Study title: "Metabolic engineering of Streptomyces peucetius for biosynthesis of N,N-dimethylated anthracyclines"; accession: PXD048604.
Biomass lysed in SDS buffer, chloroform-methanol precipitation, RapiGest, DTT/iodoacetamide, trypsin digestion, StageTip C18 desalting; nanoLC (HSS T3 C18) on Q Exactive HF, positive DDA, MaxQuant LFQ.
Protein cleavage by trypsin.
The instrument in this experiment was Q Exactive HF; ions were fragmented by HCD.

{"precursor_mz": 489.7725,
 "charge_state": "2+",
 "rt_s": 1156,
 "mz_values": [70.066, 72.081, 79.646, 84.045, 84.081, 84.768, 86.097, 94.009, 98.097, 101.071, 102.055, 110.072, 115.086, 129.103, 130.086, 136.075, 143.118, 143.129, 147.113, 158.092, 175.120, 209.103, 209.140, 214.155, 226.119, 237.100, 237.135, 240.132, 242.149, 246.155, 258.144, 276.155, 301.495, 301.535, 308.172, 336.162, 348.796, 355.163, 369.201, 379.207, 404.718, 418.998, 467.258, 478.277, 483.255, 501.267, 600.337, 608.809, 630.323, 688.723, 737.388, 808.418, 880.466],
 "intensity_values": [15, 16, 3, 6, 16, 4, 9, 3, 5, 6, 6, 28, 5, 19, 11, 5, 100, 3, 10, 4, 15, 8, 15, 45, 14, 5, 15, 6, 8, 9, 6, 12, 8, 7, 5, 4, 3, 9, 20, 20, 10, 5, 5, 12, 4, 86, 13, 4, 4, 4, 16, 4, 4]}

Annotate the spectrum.
y1 +K 147.113, y2 +E 276.155, y4 +PQ 501.267, y5 +V 600.337, y6 +H 737.388, y6++ 369.201, y7 +A 808.418, y7++ 404.718, b2 +[Carbamidomethyl]-LA 242.149, b3 +H 379.207, b4 +V 478.277, y1-H2O 129.103, y1-NH3 130.086, y2-H2O 258.144, y4-H2O 483.255, a1 143.118, a2 214.155, AH internal 209.103, HV-CO internal 209.140, PQ internal 226.119, HV internal 237.135, AHV internal 308.172, PQE internal 355.163, P immonium 70.066, V immonium 72.081, E-H2O immonium 84.045, K-NH3 immonium 84.081, L/I immonium 86.097, Q immonium 101.071, E immonium 102.055, H immonium 110.072

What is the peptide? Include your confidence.
[Carbamidomethyl]-LAHVPQEK (85%); or another sequence or form (15%)

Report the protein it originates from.
Transcriptional regulator BldD (bldD, A0ABY6I274), residues 92 to 99.

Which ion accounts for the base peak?
m/z 143.118, ion a1, the first residue (L), charge 1+, minus CO.

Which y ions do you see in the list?
y1, y2, y4, y5, y6 and y7.

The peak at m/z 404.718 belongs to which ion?
m/z 404.718 represents y7++, namely the last 7 residues (AHVPQEK), charge 2+.